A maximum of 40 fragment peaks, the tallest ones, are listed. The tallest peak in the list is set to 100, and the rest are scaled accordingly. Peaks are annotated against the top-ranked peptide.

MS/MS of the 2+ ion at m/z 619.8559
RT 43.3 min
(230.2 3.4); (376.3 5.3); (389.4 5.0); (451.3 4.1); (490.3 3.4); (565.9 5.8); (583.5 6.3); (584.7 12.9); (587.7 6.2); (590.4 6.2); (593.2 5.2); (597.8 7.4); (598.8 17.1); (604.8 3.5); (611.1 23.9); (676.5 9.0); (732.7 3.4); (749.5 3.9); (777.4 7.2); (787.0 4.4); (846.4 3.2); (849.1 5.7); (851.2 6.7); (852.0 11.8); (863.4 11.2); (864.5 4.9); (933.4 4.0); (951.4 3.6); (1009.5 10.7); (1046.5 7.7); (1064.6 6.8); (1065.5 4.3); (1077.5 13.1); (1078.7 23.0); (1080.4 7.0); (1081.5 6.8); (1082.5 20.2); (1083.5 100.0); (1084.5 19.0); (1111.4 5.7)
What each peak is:
863.4	y8
376.3	b1 +[TMTpro]-A
490.3	b2 +N
676.5	b4 +SV
777.4	b5 +T
951.4	b7 +SS
1064.6	b8 +L
933.4	b7-H2O
1046.5	b8-H2O
611.1	p-H2O 2+
1065.5	b8 iso1
Likeliest peptide: [TMTpro]-ANSVTSSLR
Confidence: high
Modified residues: a TMTpro tag on the N-terminus | Formula: C45[13C]7H92N14[15N]2O18 | Calculated mass: 1237.6951 Da | Precursor mass error: +1.7 ppm | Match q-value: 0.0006 | Source protein: eIF5-mimic protein 1 (Bzw2, Q91VK1) | Protein positions: 200-208 | Observed mass: 1237.697 Da

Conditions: Sample from Mus musculus. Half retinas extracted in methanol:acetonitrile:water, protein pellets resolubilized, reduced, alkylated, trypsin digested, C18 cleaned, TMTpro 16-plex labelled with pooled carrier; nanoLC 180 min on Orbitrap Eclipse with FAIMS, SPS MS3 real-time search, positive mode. Recorded for this sample: material: retina; mixed conditions: nine mouse strains at 4, 12 and 18 months, both sexes, plus pooled carrier channel. enzyme=trypsin. Instrument: Orbitrap Eclipse (fragmentation by CID). Expect fragment mass errors of up to 0.5 m/z.